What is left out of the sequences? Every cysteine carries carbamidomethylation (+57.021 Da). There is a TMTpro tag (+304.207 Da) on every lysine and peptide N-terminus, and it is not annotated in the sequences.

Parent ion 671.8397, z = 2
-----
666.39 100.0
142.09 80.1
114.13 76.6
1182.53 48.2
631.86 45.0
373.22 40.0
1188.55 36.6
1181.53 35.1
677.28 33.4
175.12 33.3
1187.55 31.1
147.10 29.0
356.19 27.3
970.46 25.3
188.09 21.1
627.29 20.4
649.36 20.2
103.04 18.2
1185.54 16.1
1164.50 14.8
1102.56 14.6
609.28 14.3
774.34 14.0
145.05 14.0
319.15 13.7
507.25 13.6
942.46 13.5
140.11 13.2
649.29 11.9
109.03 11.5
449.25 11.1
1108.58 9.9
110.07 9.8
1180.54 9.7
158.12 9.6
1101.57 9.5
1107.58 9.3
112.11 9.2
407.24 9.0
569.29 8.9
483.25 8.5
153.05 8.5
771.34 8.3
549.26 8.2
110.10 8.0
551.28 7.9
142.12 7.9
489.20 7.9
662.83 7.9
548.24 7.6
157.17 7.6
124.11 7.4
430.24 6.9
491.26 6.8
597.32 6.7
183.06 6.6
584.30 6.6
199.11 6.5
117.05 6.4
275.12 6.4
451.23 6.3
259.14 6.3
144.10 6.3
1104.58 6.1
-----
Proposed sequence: Y(+79.97)EPPVPTR, 0.99
PTMs: phosphorylation on Y1 | Calculated monoisotopic mass: 1341.6655 Da | Error: -0.5 ppm | Intensity explained: 29% | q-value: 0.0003 | Protein: 26S proteasome regulatory subunit 4 (PSMC1, P62191) | Protein positions: 25-32 | Species: Homo sapiens | Order taken from the database: P4-V5, P6-T7
Annotated peaks:
175.12 y1
373.22 y3
666.39 y6
548.24 b1
677.28 b2
774.34 b3
970.46 b5
259.14 y2-17
356.19 y3-17
649.36 y6-17
649.29 a2
942.46 a5
662.83 precursor-18^2+

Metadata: Sample origin: Homo sapiens. The sample: strain: SW1990; material: pancreatic cancer cells. Protease used: trypsin. Peptides were fragmented with HCD and the spectra were recorded on Orbitrap Exploris 480.